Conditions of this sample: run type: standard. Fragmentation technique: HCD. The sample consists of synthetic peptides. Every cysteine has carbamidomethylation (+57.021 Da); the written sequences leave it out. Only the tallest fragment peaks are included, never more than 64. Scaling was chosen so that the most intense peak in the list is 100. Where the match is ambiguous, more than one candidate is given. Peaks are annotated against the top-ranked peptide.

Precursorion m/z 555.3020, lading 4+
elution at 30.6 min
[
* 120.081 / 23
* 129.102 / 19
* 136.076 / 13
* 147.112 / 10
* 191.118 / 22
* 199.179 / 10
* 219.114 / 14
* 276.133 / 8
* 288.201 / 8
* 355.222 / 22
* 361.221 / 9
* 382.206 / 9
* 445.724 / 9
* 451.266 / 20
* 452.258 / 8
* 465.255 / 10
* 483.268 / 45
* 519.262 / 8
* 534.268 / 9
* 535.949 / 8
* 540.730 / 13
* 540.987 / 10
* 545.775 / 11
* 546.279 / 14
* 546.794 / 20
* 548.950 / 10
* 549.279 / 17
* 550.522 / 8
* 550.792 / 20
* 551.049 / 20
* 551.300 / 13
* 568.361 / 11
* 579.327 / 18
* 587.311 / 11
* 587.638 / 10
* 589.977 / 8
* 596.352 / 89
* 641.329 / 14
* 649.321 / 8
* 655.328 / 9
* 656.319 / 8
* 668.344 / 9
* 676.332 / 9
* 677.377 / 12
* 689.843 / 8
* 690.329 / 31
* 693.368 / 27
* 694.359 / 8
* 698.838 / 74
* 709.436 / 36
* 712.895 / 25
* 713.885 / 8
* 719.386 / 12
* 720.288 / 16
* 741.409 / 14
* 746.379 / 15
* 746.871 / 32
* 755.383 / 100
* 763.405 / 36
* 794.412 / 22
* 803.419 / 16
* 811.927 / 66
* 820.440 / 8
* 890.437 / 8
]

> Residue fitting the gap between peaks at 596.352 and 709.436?
Spacing 113.084 -> leucine or isoleucine (L/I), residue mass 113.084.

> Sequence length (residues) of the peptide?
Peptide length = 19 residues.

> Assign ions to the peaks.
y2 +LR 288.201 | y3 +Y 451.266 | y4 +Q 579.327 | y5 +N 693.368 | y6 +T 794.412 | y10(2+) 655.328 | y11(2+) +S 698.838 | y12(2+) +L 755.383 | y13(2+) +L 811.927 | b5 483.268 | b6 +I 596.352 | b7 +L 709.436 | b7(2+) 355.222 | b12(2+) 677.377 | b13(2+) +A 712.895 | b15(2+) +TN 820.440 | b16(3+) +Q 589.977 | y11-H2O(2+) 689.843 | y11-NH3(2+) 690.329 | y12-H2O(2+) 746.379 | y12-NH3(2+) 746.871 | y13-NH3(2+) 803.419 | b5-H2O 465.255 | a6 568.361 | precursor-NH3(4+) 551.049 | immonium Y 136.076 | precursor-NH3(4+) M+1 551.300

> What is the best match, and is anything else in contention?
RPAGTILLSRQCATNQYLR 0.99